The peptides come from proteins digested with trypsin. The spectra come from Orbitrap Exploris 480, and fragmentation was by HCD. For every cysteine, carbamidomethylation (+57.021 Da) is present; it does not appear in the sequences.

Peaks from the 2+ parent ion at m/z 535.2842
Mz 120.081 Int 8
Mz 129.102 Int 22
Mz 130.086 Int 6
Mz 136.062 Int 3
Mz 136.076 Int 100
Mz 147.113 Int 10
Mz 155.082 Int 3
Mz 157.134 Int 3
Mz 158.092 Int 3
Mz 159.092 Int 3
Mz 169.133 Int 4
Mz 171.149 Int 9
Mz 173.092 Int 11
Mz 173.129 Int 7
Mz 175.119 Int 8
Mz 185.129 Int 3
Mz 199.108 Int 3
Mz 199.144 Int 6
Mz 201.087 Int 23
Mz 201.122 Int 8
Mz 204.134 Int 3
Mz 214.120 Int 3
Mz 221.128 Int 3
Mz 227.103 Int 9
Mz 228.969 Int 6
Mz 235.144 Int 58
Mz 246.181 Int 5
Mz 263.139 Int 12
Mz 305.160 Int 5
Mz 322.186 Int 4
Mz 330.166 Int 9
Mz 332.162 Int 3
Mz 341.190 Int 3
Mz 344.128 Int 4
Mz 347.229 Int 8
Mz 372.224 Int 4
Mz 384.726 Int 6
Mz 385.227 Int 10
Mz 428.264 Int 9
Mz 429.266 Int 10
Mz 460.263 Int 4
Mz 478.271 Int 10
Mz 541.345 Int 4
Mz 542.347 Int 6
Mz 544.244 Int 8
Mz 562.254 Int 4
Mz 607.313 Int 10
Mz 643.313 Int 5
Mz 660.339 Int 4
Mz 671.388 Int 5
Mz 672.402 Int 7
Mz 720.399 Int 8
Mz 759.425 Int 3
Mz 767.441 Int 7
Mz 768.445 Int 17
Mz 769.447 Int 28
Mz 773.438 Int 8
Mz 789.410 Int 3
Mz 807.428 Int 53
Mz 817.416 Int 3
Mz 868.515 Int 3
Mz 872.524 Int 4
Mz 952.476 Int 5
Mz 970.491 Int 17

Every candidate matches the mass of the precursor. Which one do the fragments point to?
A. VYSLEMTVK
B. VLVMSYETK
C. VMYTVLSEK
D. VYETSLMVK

VYSLEMTVK, choice A. Number of matched b and y ions: 9 for A, 2 for B, 2 for C and 5 for D.

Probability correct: 99%
Ions assigned: {"y1": 147.113, "y2": 246.181, "y3": 347.229, "y4": 478.271, "y5": 607.313, "y6": 720.399, "y7": 807.428, "y8": 970.491, "b2": 263.139, "y1-H2O": 129.102, "y1-NH3": 130.086, "y4-H2O": 460.263, "y7-H2O": 789.410, "y8-H2O": 952.476, "b3-H2O": 332.162, "a2": 235.144, "internal SL-CO": 173.129, "internal SL": 201.122, "internal SLE": 330.166, "imm(Y)": 136.076}